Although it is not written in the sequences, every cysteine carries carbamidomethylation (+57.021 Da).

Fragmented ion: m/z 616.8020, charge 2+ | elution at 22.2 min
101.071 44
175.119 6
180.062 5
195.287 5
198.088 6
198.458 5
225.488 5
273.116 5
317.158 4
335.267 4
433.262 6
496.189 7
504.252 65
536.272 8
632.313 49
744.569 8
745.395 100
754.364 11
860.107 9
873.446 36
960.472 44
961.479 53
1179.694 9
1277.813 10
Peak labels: y1 (175.119), y4 (504.252), y5 (632.313), y6 (745.395), y7 (873.446), y8 (960.472), b3 (273.116), y9-NH3^2+ (536.272), imm. Q (101.071), y8 isotope (961.479)
Peptide matches:
1. GSQSQLQSQNR (0.99)
Modified residues: none | Calculated monoisotopic mass: 1231.5905 Da | Intensity explained: 81% | Bond coverage: 6 of 10 | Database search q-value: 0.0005 | Protein: AB hydrolase-1 domain-containing protein (Dmel\CG17097, E2QCS7) | Order not fixed by the main ion series: G1-Q3, S8-N10

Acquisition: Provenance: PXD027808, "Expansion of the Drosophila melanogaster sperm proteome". Biological source: Drosophila melanogaster. Proteolysis: trypsin. Acquisition was done on Q Exactive.